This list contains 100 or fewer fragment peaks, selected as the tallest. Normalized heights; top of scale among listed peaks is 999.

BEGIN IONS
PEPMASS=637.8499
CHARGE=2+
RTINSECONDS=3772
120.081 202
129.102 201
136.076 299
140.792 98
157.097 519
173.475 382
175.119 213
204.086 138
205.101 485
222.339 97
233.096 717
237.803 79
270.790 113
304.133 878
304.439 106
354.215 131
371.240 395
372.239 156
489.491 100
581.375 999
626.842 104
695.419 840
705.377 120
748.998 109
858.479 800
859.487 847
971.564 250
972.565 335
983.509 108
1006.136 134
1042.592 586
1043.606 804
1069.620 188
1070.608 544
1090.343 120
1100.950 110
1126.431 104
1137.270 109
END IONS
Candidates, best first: {"TMALYNPIPVR": "confident, 99%"}
Molecular formula: C58H95N15O15S
Calculated mass: 1273.6853 Da
Mass error: -0.0 ppm
Matched intensity: 60%
Bonds covered: 7 of 10
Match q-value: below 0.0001
Stretches of unproven order: T1-M2, P7-I8, P9-V10
Ion assignments: 175.119: y1 +R, 371.240: y3 +PV, 581.375: y5 +PI, 695.419: y6 +N, 858.479: y7 +Y, 971.564: y8 +L, 1042.592: y9 +A, 233.096: b2 +TM, 304.133: b3 +A, 354.215: y3-NH3, 983.509: b9-H2O, 205.101: a2, 136.076: imm. Y, 859.487: y7+i

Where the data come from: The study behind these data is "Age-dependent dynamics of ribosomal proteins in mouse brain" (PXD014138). Species of origin: Mus musculus. Sample conditions: strain: CD-1 IGS. The enzyme used for digestion was trypsin. These spectra were measured on Orbitrap Fusion.